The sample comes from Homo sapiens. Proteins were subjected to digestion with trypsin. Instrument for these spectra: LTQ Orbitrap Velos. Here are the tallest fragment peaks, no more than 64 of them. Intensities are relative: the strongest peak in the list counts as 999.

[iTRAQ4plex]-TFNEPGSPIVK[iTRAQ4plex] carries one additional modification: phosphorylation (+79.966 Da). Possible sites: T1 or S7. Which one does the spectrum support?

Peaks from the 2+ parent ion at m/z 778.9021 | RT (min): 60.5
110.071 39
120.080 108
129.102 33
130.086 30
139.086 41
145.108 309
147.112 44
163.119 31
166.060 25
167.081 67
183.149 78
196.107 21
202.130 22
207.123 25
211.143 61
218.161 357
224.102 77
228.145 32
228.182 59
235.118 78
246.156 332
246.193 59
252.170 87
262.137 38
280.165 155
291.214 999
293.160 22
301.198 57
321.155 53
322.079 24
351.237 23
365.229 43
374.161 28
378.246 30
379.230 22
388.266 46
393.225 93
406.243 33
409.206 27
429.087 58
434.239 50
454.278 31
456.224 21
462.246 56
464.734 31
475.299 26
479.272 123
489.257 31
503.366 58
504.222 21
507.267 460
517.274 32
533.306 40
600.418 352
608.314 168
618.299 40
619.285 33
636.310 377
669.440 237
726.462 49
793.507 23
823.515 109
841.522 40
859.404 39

The observation of b1 at 246.156, b3 at 507.267 and b4 at 636.310 is consistent with S7 and inconsistent with T1. S7 carries the modification: [iTRAQ4plex]-TFNEPGS[Phospho]PIVK[iTRAQ4plex].

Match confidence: almost certain, 99%
Annotated peaks: 120.080 [immonium F], 145.108 [whole tag], 183.149 [internal-PI-CO], 211.143 [internal-PI], 218.161 [a1], 246.156 [b1], 291.214 [y1], 322.079 [internal-PGS[Phospho]], 365.229 [a2], 393.225 [b2], 479.272 [a3], 489.257 [b3-H2O], 503.366 [y3], 507.267 [b3], 600.418 [y4], 608.314 [a4], 618.299 [b4-H2O], 619.285 [b4-NH3], 636.310 [b4], 669.440 [y5-H3PO4], 726.462 [y6-H3PO4], 823.515 [y7-H3PO4], 859.404 [b7-H3PO4]